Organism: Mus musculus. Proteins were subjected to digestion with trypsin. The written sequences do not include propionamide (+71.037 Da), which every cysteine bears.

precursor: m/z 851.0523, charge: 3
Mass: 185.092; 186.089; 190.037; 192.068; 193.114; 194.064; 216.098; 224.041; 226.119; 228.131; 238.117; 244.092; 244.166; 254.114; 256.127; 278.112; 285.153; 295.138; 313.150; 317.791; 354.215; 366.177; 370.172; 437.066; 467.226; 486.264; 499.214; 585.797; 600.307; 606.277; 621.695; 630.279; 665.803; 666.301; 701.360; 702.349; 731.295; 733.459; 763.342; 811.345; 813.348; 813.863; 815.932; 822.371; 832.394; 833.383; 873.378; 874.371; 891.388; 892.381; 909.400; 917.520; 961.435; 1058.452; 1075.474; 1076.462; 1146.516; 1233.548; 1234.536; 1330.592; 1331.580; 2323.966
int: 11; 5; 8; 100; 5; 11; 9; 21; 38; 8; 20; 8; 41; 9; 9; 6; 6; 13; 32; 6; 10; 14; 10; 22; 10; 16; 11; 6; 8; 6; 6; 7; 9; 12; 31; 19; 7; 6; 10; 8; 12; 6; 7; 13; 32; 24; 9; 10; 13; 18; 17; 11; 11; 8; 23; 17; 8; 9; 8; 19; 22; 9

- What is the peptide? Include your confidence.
  AGPGTTYNFPQSPSANEMTNNQPK
Reliability: 0.99

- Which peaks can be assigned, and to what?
  b3: 226.119
int(PGT-H2O): 238.117
y2: 244.166
int(PGT): 256.127
int(PQS-H2O): 295.138
int(PQS): 313.150
b5-H2O: 366.177
int(PSAN): 370.172
b6-H2O: 467.226
y4: 486.264
int(PSANE): 499.214
y5: 600.307
b7-H2O: 630.279
y12++: 665.803
y12++ isotope: 666.301
y6: 701.360
y7: 832.394
b9-H2O: 891.388
b9-NH3: 892.381
b9: 909.400
y8: 961.435
y9-NH3: 1058.452
y9: 1075.474
y10: 1146.516
y11: 1233.548
y12: 1330.592